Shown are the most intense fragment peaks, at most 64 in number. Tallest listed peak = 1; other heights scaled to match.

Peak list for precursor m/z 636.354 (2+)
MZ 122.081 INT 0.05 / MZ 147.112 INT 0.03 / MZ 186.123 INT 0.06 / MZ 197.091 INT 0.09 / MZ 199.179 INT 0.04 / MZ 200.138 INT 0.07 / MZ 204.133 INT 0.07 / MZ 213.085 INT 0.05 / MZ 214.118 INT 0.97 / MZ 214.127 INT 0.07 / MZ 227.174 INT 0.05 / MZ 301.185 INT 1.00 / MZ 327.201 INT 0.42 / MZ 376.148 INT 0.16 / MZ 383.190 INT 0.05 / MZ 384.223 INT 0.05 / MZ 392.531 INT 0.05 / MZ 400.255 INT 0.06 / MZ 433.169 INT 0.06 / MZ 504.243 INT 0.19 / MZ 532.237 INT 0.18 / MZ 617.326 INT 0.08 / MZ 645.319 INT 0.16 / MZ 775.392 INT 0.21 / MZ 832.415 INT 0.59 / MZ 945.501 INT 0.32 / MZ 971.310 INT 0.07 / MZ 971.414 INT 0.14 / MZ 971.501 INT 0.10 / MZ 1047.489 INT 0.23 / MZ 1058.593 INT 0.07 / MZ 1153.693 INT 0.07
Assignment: VNILGPDYVPGK
Match confidence: 0.99
Mods: none; Elemental formula: C59H94N14O17; Calculated monoisotopic mass: 1270.6921 Da; Backbone bonds with an ion: 8 of 11; Protein's organism: Spironucleus salmonicida; Neutral mass: 1270.693 Da; Residues whose order the peaks leave open: V1-N2, P6-Y8
Assignments:
y3	301.19
b2	214.12
y8	832.42
b3	327.20
y9	945.50
y7	775.39
PDY internal	376.15
b2-NH3	197.09
y10	1058.59
y2	204.13
GPDY internal	433.17
y4	400.26
a2	186.12
IL internal	227.17
PD internal	213.09
LGPD internal	383.19
IL-CO internal	199.18
y1	147.11

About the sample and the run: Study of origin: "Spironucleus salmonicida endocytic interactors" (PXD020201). The sample originates from Spironucleus salmonicida. Recorded for this sample: extract: native anti-HA co-immunoprecipitation eluate. Cleavage enzyme: trypsin. Recorded on Orbitrap Fusion Lumos.